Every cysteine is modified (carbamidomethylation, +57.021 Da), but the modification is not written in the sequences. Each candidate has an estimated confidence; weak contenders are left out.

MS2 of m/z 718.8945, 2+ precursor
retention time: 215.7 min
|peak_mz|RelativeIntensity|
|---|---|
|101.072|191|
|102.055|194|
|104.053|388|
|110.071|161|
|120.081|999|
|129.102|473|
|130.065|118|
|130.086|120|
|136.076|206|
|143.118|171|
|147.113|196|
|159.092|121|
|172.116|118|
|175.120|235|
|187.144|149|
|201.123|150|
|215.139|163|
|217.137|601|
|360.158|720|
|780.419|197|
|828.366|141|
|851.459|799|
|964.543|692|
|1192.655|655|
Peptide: MLDILAEYLSLR, 0.99
Modified residues: none
Molecular formula: C65H109N15O19S
Precursor error: -0.0 ppm
Matched intensity: 61%
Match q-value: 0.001
Order not fixed by the main ion series: M1-L2, E7-L11
Ions assigned: 851.459: y7, 360.158: b3, 964.543: y8, 1192.655: y10, 217.137: a2, 104.053: immonium M, 175.120: y1, 136.076: immonium Y, 780.419: y6, 102.055: immonium E, 201.123: internal LS

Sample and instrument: The enzyme used for digestion was trypsin. The experiment used Q Exactive as its mass spectrometer.